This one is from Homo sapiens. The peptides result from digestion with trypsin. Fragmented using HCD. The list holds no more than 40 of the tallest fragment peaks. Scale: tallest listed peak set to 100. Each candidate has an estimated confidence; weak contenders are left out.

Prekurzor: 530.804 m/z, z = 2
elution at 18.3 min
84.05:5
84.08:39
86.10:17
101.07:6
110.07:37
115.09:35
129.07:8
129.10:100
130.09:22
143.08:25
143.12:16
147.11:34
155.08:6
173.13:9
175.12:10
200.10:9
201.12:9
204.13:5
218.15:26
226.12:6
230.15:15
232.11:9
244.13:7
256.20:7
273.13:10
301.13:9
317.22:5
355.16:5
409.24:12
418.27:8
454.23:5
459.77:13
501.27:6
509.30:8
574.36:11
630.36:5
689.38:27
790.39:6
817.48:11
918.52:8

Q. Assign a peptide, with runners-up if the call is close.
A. [+43.0058]-VTKDGVTVAK
Confidence: 0.99

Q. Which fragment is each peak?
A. 129.10 [y1-H2O] | 84.08 [immonium K-NH3] | 115.09 [a1] | 147.11 [y1] | 689.38 [y7] | 218.15 [y2] | 143.08 [b1] | 130.09 [y1-NH3] | 230.15 [internal TK] | 459.77 [y9²⁺] | 409.24 [y8²⁺] | 574.36 [y6] | 817.48 [y8] | 201.12 [y2-NH3] | 418.27 [y4] | 918.52 [y9] | 244.13 [b2] | 226.12 [b2-H2O] | 317.22 [y3]

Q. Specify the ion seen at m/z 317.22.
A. The signal at m/z 317.22 is annotated y3: the last 3 residues (VAK), charge 1+.

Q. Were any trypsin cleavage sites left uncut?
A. The chain stayed uncut after K3, which makes 1.

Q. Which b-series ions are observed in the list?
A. b1 and b2.